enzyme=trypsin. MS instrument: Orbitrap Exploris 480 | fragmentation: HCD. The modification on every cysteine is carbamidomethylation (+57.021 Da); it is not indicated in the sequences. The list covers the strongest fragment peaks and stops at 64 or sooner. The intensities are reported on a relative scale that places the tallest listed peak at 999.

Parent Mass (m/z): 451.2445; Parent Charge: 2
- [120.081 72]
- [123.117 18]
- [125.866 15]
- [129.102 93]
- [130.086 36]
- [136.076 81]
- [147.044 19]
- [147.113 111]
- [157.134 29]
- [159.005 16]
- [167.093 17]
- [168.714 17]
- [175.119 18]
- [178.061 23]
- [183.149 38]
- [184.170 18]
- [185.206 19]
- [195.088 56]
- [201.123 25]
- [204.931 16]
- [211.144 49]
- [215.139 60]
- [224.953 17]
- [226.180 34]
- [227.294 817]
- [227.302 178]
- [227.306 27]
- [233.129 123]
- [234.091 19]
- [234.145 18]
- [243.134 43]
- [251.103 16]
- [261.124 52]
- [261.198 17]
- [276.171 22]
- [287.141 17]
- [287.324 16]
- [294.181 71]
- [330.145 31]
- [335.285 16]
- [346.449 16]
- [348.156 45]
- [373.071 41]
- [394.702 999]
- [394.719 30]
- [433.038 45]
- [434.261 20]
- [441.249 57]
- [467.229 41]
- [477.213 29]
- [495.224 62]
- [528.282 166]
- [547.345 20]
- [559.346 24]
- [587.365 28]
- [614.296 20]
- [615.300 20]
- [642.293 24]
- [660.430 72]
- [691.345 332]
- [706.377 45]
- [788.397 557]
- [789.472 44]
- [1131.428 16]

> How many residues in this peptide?
Residues: 7.

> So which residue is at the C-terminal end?
K (lysine).

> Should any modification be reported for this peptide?
The answer is no.

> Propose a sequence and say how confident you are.
IPYSFFK
Confidence: confident

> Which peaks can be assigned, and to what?
m/z 394.70: y6++
m/z 788.40: y6
m/z 691.35: y5
m/z 528.28: y4
m/z 233.13: internal PY-CO
m/z 147.11: y1
m/z 129.10: y1-H2O
m/z 136.08: immonium Y
m/z 120.08: immonium F
m/z 294.18: y2
m/z 495.22: internal PYSF
m/z 441.25: y3
m/z 261.12: internal PY
m/z 211.14: b2
m/z 348.16: internal PYS
m/z 183.15: a2
m/z 130.09: y1-NH3
m/z 330.15: internal PYS-H2O
m/z 642.29: internal PYSFF
m/z 276.17: y2-H2O
m/z 251.10: internal YS

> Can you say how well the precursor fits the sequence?
The calculated m/z is 451.2445, so the error is -0.1 ppm.

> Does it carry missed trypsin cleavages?
No missed cleavages.